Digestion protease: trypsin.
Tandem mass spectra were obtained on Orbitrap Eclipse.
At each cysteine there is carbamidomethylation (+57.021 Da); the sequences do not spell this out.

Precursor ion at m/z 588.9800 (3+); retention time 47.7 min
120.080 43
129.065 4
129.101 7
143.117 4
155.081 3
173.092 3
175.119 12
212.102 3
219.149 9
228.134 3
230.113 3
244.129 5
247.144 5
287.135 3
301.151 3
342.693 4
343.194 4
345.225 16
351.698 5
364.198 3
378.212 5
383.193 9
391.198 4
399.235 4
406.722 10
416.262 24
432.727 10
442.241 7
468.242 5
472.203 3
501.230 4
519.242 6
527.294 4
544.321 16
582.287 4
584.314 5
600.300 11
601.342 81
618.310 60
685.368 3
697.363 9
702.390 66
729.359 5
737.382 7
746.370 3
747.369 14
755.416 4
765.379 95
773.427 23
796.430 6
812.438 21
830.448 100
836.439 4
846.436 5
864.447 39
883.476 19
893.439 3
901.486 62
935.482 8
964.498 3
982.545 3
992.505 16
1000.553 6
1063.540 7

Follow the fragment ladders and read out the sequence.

The precursor m/z of 588.9800 at charge 3+ translates to a neutral mass of 1763.918 Da.

y fragments, read from the C-terminus, starting with one water and one proton (19.018):
y1 175.119: +156.101 = R
y3 345.225: +170.106 = perhaps A + V, or G + L/I (order unknown)
y4 416.262: +71.037 = A
y5 544.321: +128.059 = Q
y6 601.342: +57.021 = G
y7 702.390: +101.048 = T
y8 773.427: +71.037 = A
y9 830.448: +57.021 = G
y10 901.486: +71.038 = A
y11 1000.553: +99.067 = V
The gap from the last y ion to the whole peptide (MH+) is 764.37, which corresponds to a gap of unknown composition

b fragments, read from the N-terminus, starting with one proton (1.007):
b2 244.129: +243.122 = perhaps D + K, or R + S (order unknown)
b? 519.242: +275.113 = perhaps F + Q, or K + M(+15.99), or M(+15.99) + Q (order unknown)
b? 618.310: +99.068 = V
b? 765.379: +147.069 = F
b? 864.447: +99.068 = V
b? 935.482: +71.035 = A
b? 992.505: +57.023 = G
b? 1063.540: +71.035 = A

What the steps support is <243.122><275.113>VFVAGATGQA<170.106>R; they leave the rest open.

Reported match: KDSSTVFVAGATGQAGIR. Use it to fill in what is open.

KD accounts for the 243.122 gap (calc. 243.122).
SST accounts for the 275.113 gap (calc. 275.112).
GI accounts for the 170.106 gap (calc. 170.106).
Calculated mass 1763.917 Da; observed 1763.918 Da.

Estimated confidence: 99%
Matched peaks: 120.080 = immonium F; 129.065 = AG internal; 155.081 = AT-H2O internal; 173.092 = AT internal; 175.119 = y(1); 212.102 = GAT-H2O internal; 219.149 = VF-CO internal; 228.134 = VAG internal; 230.113 = GAT internal; 244.129 = b(2); 247.144 = VF internal; 287.135 = TGQ internal; 301.151 = AGAT internal; 342.693 = y(7)-H2O++; 345.225 = y(3); 351.698 = y(7)++; 378.212 = y(8)-H2O++; 383.193 = b(7)++; 399.235 = y(4)-NH3; 406.722 = y(9)-H2O++; 416.262 = y(4); 432.727 = b(8)++; 442.241 = y(10)-H2O++; 468.242 = b(9)++; 501.230 = b(5)-H2O; 519.242 = b(5); 527.294 = y(5)-NH3; 544.321 = y(5); 584.314 = y(6)-NH3; 600.300 = b(6)-H2O; 601.342 = y(6); 618.310 = b(6); 685.368 = y(7)-NH3; 702.390 = y(7); 737.382 = a(7); 747.369 = b(7)-H2O; 755.416 = y(8)-H2O; 765.379 = b(7); 773.427 = y(8); 812.438 = y(9)-H2O; 830.448 = y(9); 846.436 = b(8)-H2O; 864.447 = b(8); 883.476 = y(10)-H2O; 901.486 = y(10); 935.482 = b(9); 982.545 = y(11)-H2O; 992.505 = b(10); 1000.553 = y(11); 1063.540 = b(11)